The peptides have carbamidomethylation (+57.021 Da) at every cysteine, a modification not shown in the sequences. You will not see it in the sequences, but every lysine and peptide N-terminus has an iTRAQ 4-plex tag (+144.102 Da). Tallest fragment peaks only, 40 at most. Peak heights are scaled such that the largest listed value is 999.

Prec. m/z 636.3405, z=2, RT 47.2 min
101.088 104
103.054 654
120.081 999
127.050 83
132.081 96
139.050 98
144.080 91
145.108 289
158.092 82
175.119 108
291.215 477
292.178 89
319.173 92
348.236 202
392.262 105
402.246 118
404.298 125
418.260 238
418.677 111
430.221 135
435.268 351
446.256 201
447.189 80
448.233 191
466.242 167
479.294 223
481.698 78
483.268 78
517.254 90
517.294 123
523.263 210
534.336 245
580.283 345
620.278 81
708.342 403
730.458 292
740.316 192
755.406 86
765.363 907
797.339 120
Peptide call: MGLAFESTK
Certainty: fairly high
Alternatives: -
Mods: only the fixed ones
Monoisotopic mass: 1270.6835 Da
Mass error: -13.4 ppm
Labelled peaks:
291.215	y1
392.262	y2
479.294	y3
755.406	y5
446.256	b3
517.294	b4
418.260	a3
120.081	Imm-F
145.108	intact tag

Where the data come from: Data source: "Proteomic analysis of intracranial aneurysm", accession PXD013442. The sample was prepared from Homo sapiens. Experimental condition: material: brain vessel tissue; groups in itraq mix: control and three intracranial aneurysm subgroups (pooled). The peptides result from digestion with trypsin. Acquisition: HCD on LTQ Orbitrap.